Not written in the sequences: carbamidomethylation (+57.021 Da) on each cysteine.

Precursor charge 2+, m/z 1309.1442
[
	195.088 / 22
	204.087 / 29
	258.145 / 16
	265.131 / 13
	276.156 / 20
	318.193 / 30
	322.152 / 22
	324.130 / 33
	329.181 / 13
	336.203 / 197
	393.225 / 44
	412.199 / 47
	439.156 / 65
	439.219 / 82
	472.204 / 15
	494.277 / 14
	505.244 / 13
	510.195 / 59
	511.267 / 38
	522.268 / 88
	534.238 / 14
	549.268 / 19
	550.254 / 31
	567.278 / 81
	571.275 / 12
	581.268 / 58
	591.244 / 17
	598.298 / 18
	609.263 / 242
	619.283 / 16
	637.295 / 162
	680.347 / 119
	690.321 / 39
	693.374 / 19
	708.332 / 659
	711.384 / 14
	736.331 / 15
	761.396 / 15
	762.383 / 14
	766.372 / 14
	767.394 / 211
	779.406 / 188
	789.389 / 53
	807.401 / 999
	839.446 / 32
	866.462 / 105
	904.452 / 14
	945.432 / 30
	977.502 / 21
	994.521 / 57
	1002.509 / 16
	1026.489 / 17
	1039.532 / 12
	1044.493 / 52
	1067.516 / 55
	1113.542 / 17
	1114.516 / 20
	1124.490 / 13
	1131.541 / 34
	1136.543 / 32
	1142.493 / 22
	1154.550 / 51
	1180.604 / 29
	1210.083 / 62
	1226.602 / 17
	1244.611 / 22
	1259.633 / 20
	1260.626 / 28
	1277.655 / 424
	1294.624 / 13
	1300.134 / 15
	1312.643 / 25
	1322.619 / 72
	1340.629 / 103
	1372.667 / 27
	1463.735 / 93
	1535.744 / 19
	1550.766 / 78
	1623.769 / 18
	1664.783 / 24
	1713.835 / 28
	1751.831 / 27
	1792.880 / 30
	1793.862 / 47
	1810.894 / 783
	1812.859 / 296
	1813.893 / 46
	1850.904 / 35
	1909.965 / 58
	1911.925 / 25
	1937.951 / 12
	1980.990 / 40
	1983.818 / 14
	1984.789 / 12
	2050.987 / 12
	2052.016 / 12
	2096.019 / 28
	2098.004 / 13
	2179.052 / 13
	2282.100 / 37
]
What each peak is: y2 = 276.16, y3 = 439.22, y4 = 567.28, y6 = 767.39, y7 = 866.46, y8 = 994.52, y9 = 1180.60, y10 = 1277.66, y11 = 1463.74, y12 = 1550.77, y13 = 1713.84, y14 = 1810.89, y15 = 1909.97, y16 = 1980.99, y17 = 2096.02, y19 = 2282.10, y20 2+ = 1210.08, b3 = 336.20, b4 = 393.23, b5 = 522.27, b6 = 637.30, b7 = 708.33, b8 = 807.40, b9 = 904.45, b10 = 1067.52, b11 = 1154.55, b12 = 1340.63, b14 = 1623.77, b15 = 1751.83, b16 = 1850.90, b19 = 2179.05, y2-H2O = 258.15, y4-H2O = 549.27, y4-NH3 = 550.25, y8-NH3 = 977.50, y10-H2O = 1259.63, y10-NH3 = 1260.63, y14-H2O = 1792.88, y14-NH3 = 1793.86, b3-H2O = 318.19, b6-H2O = 619.28, b7-H2O = 690.32, b8-H2O = 789.39, b11-H2O = 1136.54, b12-H2O = 1322.62, a5 = 494.28, a8 = 779.41, a12 = 1312.64, precursor-H2O 2+ = 1300.13, int. HG = 195.09, int. HGE = 324.13, int. SLQ = 329.18, int. PWQ = 412.20, int. HGED = 439.16, int. PWQV = 511.27, int. PYSW = 534.24, int. PWQVS = 598.30, int. PWQVSL = 711.38
Possible peptides:
  VVHGEDAVPYSWPWQVSLQYEK | high
Mods: none | Formula: C123H173N29O35 | Matched intensity: 79% | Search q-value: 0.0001 | Protein match: Chymotrypsin-like elastase family member 3A (CELA3A, P09093) | Measured neutral mass: 2616.274 Da | Order taken from the database: S17-L18, E21-K22

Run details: The peptides come from proteins digested with trypsin.